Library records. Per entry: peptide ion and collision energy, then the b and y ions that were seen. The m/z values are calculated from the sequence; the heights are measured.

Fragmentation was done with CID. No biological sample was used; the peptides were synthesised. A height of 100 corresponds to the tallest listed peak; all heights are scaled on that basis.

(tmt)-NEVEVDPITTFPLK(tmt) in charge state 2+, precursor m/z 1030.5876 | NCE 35
344.213	4	b1
376.276	11	y1
473.256	17	b2
489.360	2	y2
572.324	12	b3
573.360	7	y8²⁺
586.413	43	y3
701.367	28	b4
733.481	18	y4
800.435	19	b5
834.529	9	y5
915.462	100	b6
935.576	11	y6
1012.515	2	b7
1048.660	1	y7
1125.599	6	b8
1145.713	57	y8
1226.647	2	b9
1260.740	9	y9
1327.694	1	b10
1359.808	4	y10
1474.763	3	b11
1488.851	2	y11
1587.920	1	y12

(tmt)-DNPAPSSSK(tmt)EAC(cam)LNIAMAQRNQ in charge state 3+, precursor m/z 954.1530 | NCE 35
273.143	5	y4²⁺
345.197	63	b1
417.220	12	y3
459.240	47	b2
545.279	9	y4
556.293	26	b3
616.316	28	y5
627.330	58	b4
671.872	26	b9²⁺
695.340	5	y12²⁺
736.393	98	b10²⁺
747.357	26	y6
759.861	2	y13²⁺
771.912	44	b11²⁺
811.415	7	b6
818.394	53	y7
851.927	58	b12²⁺
898.447	9	b7
908.469	51	b13²⁺
931.478	23	y8
938.490	16	y14²⁺
965.491	70	b14²⁺
985.479	7	b8
1022.033	56	b15²⁺
1045.521	33	y9
1057.551	56	b16²⁺
1117.565	100	y18²⁺
1123.072	16	b17²⁺
1158.605	40	y10
1222.619	12	b19²⁺
1300.670	9	b20²⁺
1318.635	19	y11
1342.737	2	b9
1357.691	5	b21²⁺
1389.673	14	y12
1471.779	5	b10
1518.715	5	y13

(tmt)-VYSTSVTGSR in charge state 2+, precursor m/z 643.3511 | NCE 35
319.172	3	y3
329.239	42	b1
397.704	1	y8²⁺
420.220	7	y4
492.302	33	b2
519.289	4	y5
579.334	12	b3
606.321	9	y6
680.382	9	b4
707.368	12	y7
767.414	24	b5
794.400	34	y8
866.482	24	b6
957.464	100	y9
967.530	21	b7
1024.551	8	b8
1111.583	13	b9

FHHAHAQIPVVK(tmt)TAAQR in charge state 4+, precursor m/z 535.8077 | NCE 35
285.135	12	b2
351.167	2	b6²⁺
374.215	3	y3
400.254	18	y9³⁺
413.224	2	b11³⁺
415.196	19	b7²⁺
422.194	2	b3
437.949	13	y10³⁺
445.252	2	y4
452.282	4	y6²⁺
471.738	35	b8²⁺
493.231	3	b4
501.816	12	y7²⁺
504.314	11	y12³⁺
520.265	43	b9²⁺
546.299	2	y5
550.000	5	y13³⁺
551.351	4	y8²⁺
565.993	1	b13³⁺
569.799	2	b10²⁺
573.679	5	y14³⁺
589.672	4	b14³⁺
599.877	100	y9²⁺
613.351	2	b15³⁺
619.333	57	b11²⁺
630.290	5	b5
656.419	7	y10²⁺
665.052	3	y16³⁺
720.448	3	y11²⁺
755.967	4	y12²⁺
824.496	3	y13²⁺
829.385	6	b7
942.469	5	b8

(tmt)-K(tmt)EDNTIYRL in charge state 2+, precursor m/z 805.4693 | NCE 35
451.266	3	y3
473.274	1	b4²⁺
523.798	8	b5²⁺
564.350	3	y4
580.340	10	b6²⁺
587.428	10	b1
661.871	13	b7²⁺
665.398	4	y5
716.471	14	b2
739.922	54	b8²⁺
779.441	100	y6
831.498	99	b3
894.468	14	y7
945.541	4	b4
1023.511	8	y8
1046.588	3	b5
1159.672	6	b6
1322.736	5	b7

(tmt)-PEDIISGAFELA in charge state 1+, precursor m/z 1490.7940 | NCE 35
456.266	5	b2
571.292	58	b3
684.377	32	b4
797.461	42	b5
884.493	27	b6
941.514	20	b7
1012.551	65	b8
1159.620	44	b9
1288.662	100	b10
1401.746	74	b11

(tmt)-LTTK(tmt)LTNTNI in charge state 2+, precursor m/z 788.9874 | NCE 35
343.254	5	b1
444.302	3	b2
508.349	8	b5²⁺
545.350	3	b3
558.873	9	b6²⁺
567.340	1	y8²⁺
615.895	15	b7²⁺
666.419	13	b8²⁺
675.367	3	y6
723.440	100	b9²⁺
902.608	4	b4
1015.692	4	b5
1032.625	3	y7
1116.739	3	b6
1133.673	4	y8
1230.782	2	b7
1234.720	10	y9

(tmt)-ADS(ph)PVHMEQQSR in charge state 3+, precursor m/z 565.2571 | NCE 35
175.119	6	y1
262.151	5	y2
301.207	4	b1
390.210	8	y3
416.234	34	b2
458.209	73	y7²⁺
458.710	76	b6²⁺
507.743	15	y8²⁺
518.268	20	y4
524.230	13	b7²⁺
556.269	100	y9²⁺
583.233	4	b3
588.752	6	b8²⁺
639.768	20	y10²⁺
647.311	26	y5
652.781	10	b9²⁺
680.285	3	b4
697.282	2	y11²⁺
716.810	3	b10²⁺
760.326	9	b11²⁺
778.351	47	y6
779.354	49	b5
915.410	9	y7
916.413	7	b6

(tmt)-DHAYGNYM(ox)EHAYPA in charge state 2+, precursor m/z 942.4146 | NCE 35
345.197	2	b1
553.293	1	b3
663.785	1	b9²⁺
716.357	2	b4
732.314	18	b10²⁺
767.833	44	b11²⁺
849.364	100	b12²⁺
887.421	1	b6
897.891	3	b13²⁺
1197.520	1	b8
1326.562	3	b9
1534.658	1	b11
1539.632	1	y13